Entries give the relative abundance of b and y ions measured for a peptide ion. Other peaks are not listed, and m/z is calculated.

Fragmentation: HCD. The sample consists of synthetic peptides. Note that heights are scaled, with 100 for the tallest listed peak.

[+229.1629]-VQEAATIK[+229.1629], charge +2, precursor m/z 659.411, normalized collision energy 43
- peak 329.239 I=78 b1
- peak 376.276 I=100 y1
- peak 457.297 I=60 b2
- peak 489.360 I=36 y2
- peak 586.340 I=71 b3
- peak 590.407 I=32 y3
- peak 657.377 I=61 b4
- peak 661.445 I=22 y4
- peak 728.414 I=39 b5
- peak 732.482 I=22 y5
- peak 829.462 I=25 b6
- peak 861.524 I=11 y6
- peak 942.546 I=9 b7
- peak 989.583 I=11 y7

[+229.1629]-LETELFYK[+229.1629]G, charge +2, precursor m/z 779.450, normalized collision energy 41
- peak 343.254 I=39 b1
- peak 433.297 I=31 y2
- peak 472.297 I=47 b2
- peak 573.345 I=24 b3
- peak 596.361 I=40 y3
- peak 702.387 I=100 b4
- peak 741.934 I=3 b8(2+)
- peak 743.429 I=32 y4
- peak 815.471 I=65 b5
- peak 856.513 I=19 y5
- peak 962.540 I=38 b6
- peak 985.556 I=8 y6
- peak 1086.603 I=12 y7
- peak 1125.603 I=13 b7
- peak 1215.646 I=11 y8

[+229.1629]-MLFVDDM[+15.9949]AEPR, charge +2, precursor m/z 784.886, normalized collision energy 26
- peak 175.119 I=7 y1
- peak 272.172 I=100 y2
- peak 361.211 I=28 b1
- peak 474.295 I=18 b2
- peak 619.287 I=31 y5
- peak 621.363 I=13 b3
- peak 734.314 I=26 y6
- peak 835.459 I=40 b5
- peak 849.341 I=5 y7
- peak 948.409 I=8 y8
- peak 950.485 I=51 b6
- peak 1095.478 I=10 y9
- peak 1168.558 I=4 b8
- peak 1208.562 I=12 y10
- peak 1297.601 I=45 b9

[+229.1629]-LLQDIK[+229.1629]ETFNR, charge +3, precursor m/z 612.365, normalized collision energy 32
- peak 175.119 I=19 y1
- peak 343.254 I=19 b1
- peak 456.338 I=9 b2
- peak 512.293 I=3 y6(2+)
- peak 537.278 I=12 y4
- peak 568.835 I=100 y7(2+)
- peak 584.397 I=6 b3
- peak 585.387 I=19 b6(2+)
- peak 626.348 I=6 y8(2+)
- peak 649.908 I=25 b7(2+)
- peak 666.321 I=3 y5
- peak 690.378 I=6 y9(2+)
- peak 699.424 I=59 b4
- peak 700.432 I=41 b8(2+)
- peak 746.920 I=22 y10(2+)
- peak 773.966 I=9 b9(2+)
- peak 830.987 I=28 b10(2+)

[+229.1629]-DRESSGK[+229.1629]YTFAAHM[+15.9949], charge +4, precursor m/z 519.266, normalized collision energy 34
- peak 166.053 I=21 y1
- peak 251.153 I=3 b2(2+)
- peak 303.112 I=10 y2
- peak 315.674 I=2 b3(2+)
- peak 345.197 I=7 b1
- peak 374.149 I=1 y3
- peak 406.900 I=1 b7(3+)
- peak 461.254 I=2 b8(3+)
- peak 494.937 I=12 b9(3+)
- peak 543.959 I=30 b10(3+)
- peak 567.638 I=80 b11(3+)
- peak 591.318 I=100 b12(3+)
- peak 637.004 I=3 b13(3+)
- peak 691.377 I=2 b8(2+)
- peak 741.901 I=3 b9(2+)
- peak 815.435 I=5 b10(2+)
- peak 850.954 I=12 b11(2+)
- peak 886.473 I=7 b12(2+)

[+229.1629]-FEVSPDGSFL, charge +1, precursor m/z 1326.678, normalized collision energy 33
- peak 279.170 I=2 y2
- peak 377.239 I=26 b1
- peak 506.281 I=100 b2
- peak 605.350 I=74 b3
- peak 635.304 I=16 y6
- peak 692.382 I=78 b4
- peak 722.336 I=6 y7
- peak 789.434 I=1 b5
- peak 904.461 I=41 b6
- peak 961.483 I=7 b7
- peak 1048.515 I=12 b8
- peak 1195.583 I=7 b9

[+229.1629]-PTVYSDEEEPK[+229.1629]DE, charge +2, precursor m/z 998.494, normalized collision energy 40
- peak 327.223 I=4 b1
- peak 428.271 I=64 b2
- peak 488.245 I=2 y6(2+)
- peak 527.339 I=40 b3
- peak 620.345 I=7 y3
- peak 690.402 I=24 b4
- peak 717.398 I=100 y4
- peak 777.434 I=6 b5
- peak 846.441 I=9 y5
- peak 892.461 I=30 b6
- peak 924.967 I=4 b12(2+)
- peak 975.483 I=6 y6
- peak 1021.504 I=9 b7
- peak 1104.526 I=8 y7
- peak 1150.547 I=10 b8
- peak 1219.553 I=3 y8
- peak 1279.589 I=10 b9
- peak 1306.585 I=6 y9

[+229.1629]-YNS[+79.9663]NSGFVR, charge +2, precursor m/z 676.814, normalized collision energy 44
- peak 175.119 I=100 y1
- peak 274.187 I=11 y2
- peak 393.234 I=29 b1
- peak 421.256 I=5 y3
- peak 478.277 I=11 y4
- peak 507.276 I=21 b2
- peak 565.309 I=9 y5
- peak 679.352 I=10 y6

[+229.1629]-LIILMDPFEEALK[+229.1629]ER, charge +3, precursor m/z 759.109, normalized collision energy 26
- peak 175.119 I=6 y1
- peak 343.254 I=7 b1
- peak 423.274 I=5 y5(2+)
- peak 456.338 I=6 b2
- peak 487.795 I=5 y6(2+)
- peak 569.422 I=5 b3
- peak 674.377 I=100 y9(2+)
- peak 682.506 I=4 b4
- peak 731.891 I=2 y10(2+)
- peak 797.411 I=2 y11(2+)
- peak 813.547 I=2 b5
- peak 853.953 I=4 y12(2+)
- peak 910.495 I=5 y13(2+)
- peak 928.574 I=43 b6
- peak 967.037 I=5 y14(2+)
- peak 1051.105 I=4 b14(2+)

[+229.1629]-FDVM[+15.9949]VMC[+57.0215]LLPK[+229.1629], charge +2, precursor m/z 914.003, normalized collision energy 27
- peak 376.276 I=4 y1
- peak 377.239 I=7 b1
- peak 473.328 I=100 y2
- peak 492.266 I=20 b2
- peak 586.413 I=12 y3
- peak 591.334 I=12 b3
- peak 699.497 I=5 y4
- peak 738.369 I=6 b4
- peak 837.438 I=9 b5
- peak 859.527 I=12 y5
- peak 968.478 I=8 b6
- peak 990.568 I=10 y6
- peak 1089.636 I=4 y7
- peak 1128.509 I=4 b7
- peak 1236.672 I=3 y8
- peak 1241.593 I=9 b8
- peak 1335.740 I=5 y9
- peak 1354.677 I=27 b9
- peak 1450.767 I=2 y10

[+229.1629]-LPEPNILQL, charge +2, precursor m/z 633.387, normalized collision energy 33
- peak 132.102 I=3 y1
- peak 260.160 I=19 y2
- peak 343.254 I=18 b1
- peak 373.245 I=4 y3
- peak 440.307 I=1 b2
- peak 569.350 I=50 b3
- peak 666.402 I=1 b4
- peak 780.445 I=100 b5
- peak 893.529 I=52 b6
- peak 1006.613 I=35 b7
- peak 1134.672 I=1 b8

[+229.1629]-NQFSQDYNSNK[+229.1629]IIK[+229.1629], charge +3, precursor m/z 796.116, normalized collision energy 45
- peak 344.213 I=100 b1
- peak 376.276 I=94 y1
- peak 472.272 I=86 b2
- peak 489.360 I=50 y2
- peak 537.376 I=4 y5(2+)
- peak 602.444 I=26 y3
- peak 619.340 I=40 b3
- peak 706.372 I=22 b4
- peak 719.445 I=8 y8(2+)
- peak 834.431 I=17 b5
- peak 949.458 I=54 b6
- peak 1073.745 I=5 y5
- peak 1112.521 I=8 b7
- peak 1226.564 I=11 b8
- peak 1313.596 I=6 b9
- peak 1427.639 I=5 b10

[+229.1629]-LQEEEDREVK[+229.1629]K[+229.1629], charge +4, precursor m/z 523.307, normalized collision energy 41
- peak 343.254 I=88 b1
- peak 367.270 I=36 y2(2+)
- peak 373.253 I=100 y5(3+)
- peak 376.276 I=86 y1
- peak 411.596 I=90 y6(3+)
- peak 416.805 I=79 y3(2+)
- peak 454.610 I=40 y7(3+)
- peak 471.313 I=87 b2
- peak 481.326 I=98 y4(2+)
- peak 497.624 I=41 y8(3+)
- peak 565.288 I=16 b7(2+)
- peak 583.325 I=31 y10(3+)
- peak 600.355 I=90 b3
- peak 679.344 I=13 b9(2+)
- peak 729.398 I=68 b4
- peak 810.454 I=24 y9(2+)
- peak 858.441 I=45 b5
- peak 874.483 I=30 y10(2+)
- peak 973.468 I=41 b6

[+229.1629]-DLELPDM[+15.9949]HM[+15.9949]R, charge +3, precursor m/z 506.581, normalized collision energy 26
- peak 230.110 I=3 y3(2+)
- peak 303.628 I=19 y4(2+)
- peak 322.154 I=6 y2
- peak 345.197 I=2 b1
- peak 361.141 I=2 y5(2+)
- peak 409.668 I=84 y6(2+)
- peak 458.281 I=11 b2
- peak 459.213 I=8 y3
- peak 466.210 I=21 y7(2+)
- peak 587.324 I=100 b3
- peak 598.795 I=3 b8(2+)
- peak 606.249 I=5 y4
- peak 672.312 I=2 b9(2+)
- peak 700.408 I=75 b4
- peak 721.276 I=11 y5
- peak 818.328 I=32 y6
- peak 912.488 I=14 b6
- peak 1059.523 I=3 b7